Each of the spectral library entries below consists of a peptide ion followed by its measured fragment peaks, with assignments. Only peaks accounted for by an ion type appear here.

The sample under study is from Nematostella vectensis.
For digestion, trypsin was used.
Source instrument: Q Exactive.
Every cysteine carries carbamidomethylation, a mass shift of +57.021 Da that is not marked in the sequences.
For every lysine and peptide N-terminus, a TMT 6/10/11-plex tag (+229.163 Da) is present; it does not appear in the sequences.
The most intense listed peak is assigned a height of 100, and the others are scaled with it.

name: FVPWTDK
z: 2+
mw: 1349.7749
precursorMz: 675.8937
Mz: [120.080, 159.091, 230.169, 256.143, 284.138, 349.242, 376.274, 377.237, 438.243, 448.310, 476.305, 491.300, 500.211, 573.357, 592.347, 731.438, 759.431, 778.425, 857.467, 860.478, 875.477, 974.544, 975.501]
ab: [5, 3, 100, 3, 5, 22, 67, 90, 3, 27, 60, 10, 4, 2, 17, 2, 2, 9, 3, 2, 85, 10, 6]
annotation: ["imm. F", "imm. W", "whole tag", "internal PW-28", "internal PW", "a1", "y1", "b1", "y5^2+", "a2", "b2", "y2", "internal PWTD", "b3", "y3", "a4", "b4", "y4", "y5-18", "b5", "y5", "y6", "b6"]
Estimated confidence: near certain

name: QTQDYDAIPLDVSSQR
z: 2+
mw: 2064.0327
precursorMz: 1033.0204
Mz: [101.071, 112.087, 136.075, 158.091, 175.118, 183.148, 211.143, 216.096, 230.169, 286.149, 303.176, 326.169, 330.232, 358.227, 373.181, 390.207, 425.237, 431.279, 459.274, 460.213, 477.239, 512.270, 558.295, 559.336, 576.307, 587.331, 685.331, 691.333, 702.358, 865.420, 883.454, 884.444, 901.469, 980.447, 1014.550, 1051.483, 1085.588, 1136.575, 1164.568, 1200.616, 1363.676, 1478.694, 1489.731, 1589.748, 1707.809]
ab: [6, 5, 3, 6, 43, 5, 4, 4, 57, 9, 7, 25, 26, 59, 6, 7, 7, 8, 18, 4, 13, 3, 4, 5, 100, 13, 4, 7, 56, 8, 4, 9, 52, 54, 7, 48, 36, 6, 35, 5, 15, 5, 5, 3, 5]
annotation: ["imm. Q", "imm. R-17", "imm. Y", "y1-17", "y1", "internal IP-28", "internal IP", "internal SQ", "whole tag", "y2-17", "y2", "internal PLD", "a1", "b1", "y3-17", "y3", "internal PLDV", "a2", "b2", "y4-17", "y4", "internal PLDVS", "y5-18", "a3", "y5", "b3", "b4-17", "y6", "b4", "b5", "y8-18", "y8-17", "y8", "b6", "y9", "b7", "y10", "a8", "b8", "y11", "y12", "y13", "b11", "y14-17", "y15"]
Estimated confidence: near certain

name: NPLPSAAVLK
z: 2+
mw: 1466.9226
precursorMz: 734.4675
Mz: [183.149, 185.091, 211.144, 230.169, 238.118, 256.128, 316.217, 327.165, 344.212, 376.275, 426.234, 441.265, 457.796, 489.358, 526.354, 537.301, 539.318, 554.348, 588.427, 659.463, 725.459, 725.953, 730.500, 738.433, 781.474, 809.469, 817.531, 880.506, 896.574, 914.584, 951.575, 979.574, 1027.667, 1092.658, 1106.710, 1124.721]
ab: [5, 2, 3, 78, 4, 3, 22, 9, 100, 37, 8, 30, 9, 31, 29, 3, 4, 56, 17, 14, 2, 17, 9, 4, 2, 6, 7, 10, 3, 91, 1, 11, 6, 7, 2, 39]
annotation: ["internal PL-28", "internal PS", "internal PL", "whole tag", "internal PSA-18", "internal PSA", "a1", "internal PSAA", "b1", "y1", "internal PSAAV", "b2", "y7^2+", "y2", "a3", "internal PLPSAA", "internal PSAAVL", "b3", "y3", "y4", "parent-18^2+", "parent-17^2+", "y5", "b5", "a6", "b6", "y6", "b7", "y7-18", "y7", "a8", "b8", "y8", "b9", "y9-18", "y9"]
Estimated confidence: near certain

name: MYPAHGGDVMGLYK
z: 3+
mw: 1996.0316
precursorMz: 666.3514
Mz: [104.053, 110.071, 136.075, 189.069, 195.087, 230.077, 230.169, 252.109, 333.214, 361.209, 367.135, 376.274, 496.278, 524.272, 535.224, 539.337, 652.421, 660.340, 664.367, 692.362, 709.442, 801.425, 829.420, 840.482, 886.442, 939.548, 943.462, 1040.479, 1054.582, 1058.489, 1111.601, 1168.621, 1305.681, 1345.619]
ab: [2, 100, 7, 1, 5, 3, 38, 1, 3, 10, 11, 31, 3, 22, 3, 32, 7, 1, 10, 55, 31, 10, 19, 19, 14, 3, 10, 4, 2, 84, 3, 6, 3, 3]
annotation: ["imm. M", "imm. H", "imm. Y", "internal MG", "internal HG", "internal GGD", "whole tag", "internal HGG", "a1", "b1", "internal HGGD", "y1", "a2", "b2", "internal PAHGGD", "y2", "y3", "parent-18^3+", "a4", "b4", "y4", "a5", "b5", "y5", "b6", "y6", "b7", "b8-18", "y7", "b8", "y8", "y9", "y10", "b11"]
Estimated confidence: near certain

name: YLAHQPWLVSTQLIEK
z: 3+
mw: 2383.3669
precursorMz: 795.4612
Mz: [101.071, 110.071, 159.091, 230.112, 230.169, 256.143, 266.123, 284.138, 299.134, 300.169, 317.144, 376.274, 393.232, 397.221, 412.196, 430.228, 478.321, 487.305, 496.289, 505.316, 554.790, 577.351, 618.399, 686.415, 714.410, 731.482, 814.474, 824.457, 841.534, 842.467, 859.542, 921.509, 939.521, 960.588, 996.542, 1029.608, 1047.619, 1097.604, 1125.598, 1146.688, 1210.687, 1238.681, 1259.771, 1309.756, 1337.748, 1406.770, 1507.817, 1542.898, 1635.877]
ab: [11, 17, 5, 4, 23, 21, 3, 30, 2, 2, 3, 26, 7, 18, 2, 2, 2, 3, 4, 33, 3, 30, 28, 8, 42, 19, 16, 2, 3, 100, 9, 2, 14, 9, 2, 2, 24, 26, 29, 14, 7, 26, 6, 2, 12, 4, 2, 3, 2]
annotation: ["imm. Q", "imm. H", "imm. W", "internal TQ", "whole tag", "internal PW-28", "internal HQ", "internal PW", "internal STQ-18", "internal WL", "internal STQ", "y1", "b1", "internal PWL", "internal QPW", "internal STQL", "a2", "y2-18", "internal PWLV", "y2", "b7-17^2+", "b3", "y3", "a4", "b4", "y4", "a5", "b5-18", "y5-18", "b5", "y5", "b6-18", "b6", "y6", "b15-17^2+", "y7-18", "y7", "a7", "b7", "y8", "a8", "b8", "y9", "a9", "b9", "b10-18", "b11-18", "y11", "b12-18"]
Estimated confidence: near certain